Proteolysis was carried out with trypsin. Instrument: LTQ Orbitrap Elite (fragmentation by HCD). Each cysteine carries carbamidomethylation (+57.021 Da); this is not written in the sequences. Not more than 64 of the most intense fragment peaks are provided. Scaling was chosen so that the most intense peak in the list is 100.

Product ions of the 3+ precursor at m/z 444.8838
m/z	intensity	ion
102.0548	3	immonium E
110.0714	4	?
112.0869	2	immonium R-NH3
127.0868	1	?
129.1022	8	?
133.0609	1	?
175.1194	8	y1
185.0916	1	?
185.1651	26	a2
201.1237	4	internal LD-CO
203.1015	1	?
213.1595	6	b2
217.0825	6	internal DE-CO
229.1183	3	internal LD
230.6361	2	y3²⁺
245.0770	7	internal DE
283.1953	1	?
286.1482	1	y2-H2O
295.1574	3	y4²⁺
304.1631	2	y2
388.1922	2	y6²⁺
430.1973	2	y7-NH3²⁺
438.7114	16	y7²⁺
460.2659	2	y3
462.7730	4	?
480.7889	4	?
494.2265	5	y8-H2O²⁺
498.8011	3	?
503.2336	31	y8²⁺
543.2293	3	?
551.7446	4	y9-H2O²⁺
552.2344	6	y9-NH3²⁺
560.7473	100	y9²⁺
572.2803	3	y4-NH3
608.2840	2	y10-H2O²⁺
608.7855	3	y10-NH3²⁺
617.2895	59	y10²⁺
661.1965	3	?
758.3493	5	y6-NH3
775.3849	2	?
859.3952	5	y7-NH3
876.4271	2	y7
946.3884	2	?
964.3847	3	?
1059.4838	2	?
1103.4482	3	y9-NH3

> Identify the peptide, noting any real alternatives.
VLDETGEERER, probability 0.99

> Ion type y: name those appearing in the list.
y1, y2, y3, y4, y6, y7, y8, y9 and y10.

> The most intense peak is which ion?
m/z: 560.7473 | Ion: y9²⁺ | Description: the last 9 residues (DETGEERER), charge 2+